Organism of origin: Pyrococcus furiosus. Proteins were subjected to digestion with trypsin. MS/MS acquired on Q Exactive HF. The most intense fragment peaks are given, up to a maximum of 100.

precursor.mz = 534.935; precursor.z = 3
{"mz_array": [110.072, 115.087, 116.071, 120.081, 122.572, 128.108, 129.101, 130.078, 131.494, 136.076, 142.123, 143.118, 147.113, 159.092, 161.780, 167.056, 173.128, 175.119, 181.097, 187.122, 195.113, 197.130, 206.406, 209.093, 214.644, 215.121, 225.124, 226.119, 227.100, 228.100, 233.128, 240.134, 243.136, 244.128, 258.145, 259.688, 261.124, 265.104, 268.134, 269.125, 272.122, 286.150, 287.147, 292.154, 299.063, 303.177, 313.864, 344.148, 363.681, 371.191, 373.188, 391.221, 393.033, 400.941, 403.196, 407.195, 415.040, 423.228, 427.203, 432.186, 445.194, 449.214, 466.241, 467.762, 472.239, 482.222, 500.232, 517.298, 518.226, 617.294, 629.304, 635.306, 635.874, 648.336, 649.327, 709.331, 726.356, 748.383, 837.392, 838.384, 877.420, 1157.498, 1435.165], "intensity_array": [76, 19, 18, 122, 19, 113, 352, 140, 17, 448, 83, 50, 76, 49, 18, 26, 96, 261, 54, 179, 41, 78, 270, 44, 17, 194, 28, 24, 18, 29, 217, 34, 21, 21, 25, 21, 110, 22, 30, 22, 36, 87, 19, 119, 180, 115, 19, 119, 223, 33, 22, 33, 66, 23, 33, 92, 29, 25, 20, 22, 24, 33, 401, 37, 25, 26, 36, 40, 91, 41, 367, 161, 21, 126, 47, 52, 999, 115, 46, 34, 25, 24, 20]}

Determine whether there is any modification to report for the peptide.
None.

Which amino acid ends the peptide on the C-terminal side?
Arginine, R.

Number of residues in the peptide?
Number of residues: 12.

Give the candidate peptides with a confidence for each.
YKDVEIEPYYQR (confidence 0.98)

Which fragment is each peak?
175.119	y1
303.177	y2
466.241	y3
629.304	y4
726.356	y5
363.681	y5++
407.195	b3
635.306	b5
748.383	b6
877.420	b7
286.150	y2-NH3
449.214	y3-NH3
709.331	y5-NH3
837.392	y6-H2O
838.384	y6-NH3
617.294	b5-H2O
225.124	int. EI-H2O
233.128	int. PY-CO
243.136	int. EI
244.128	int. KD
261.124	int. PY
472.239	int. KDVE
136.076	immonium Y

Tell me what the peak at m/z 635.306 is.
That peak, m/z 635.306, is b5: the first 5 residues (YKDVE), charge 1+.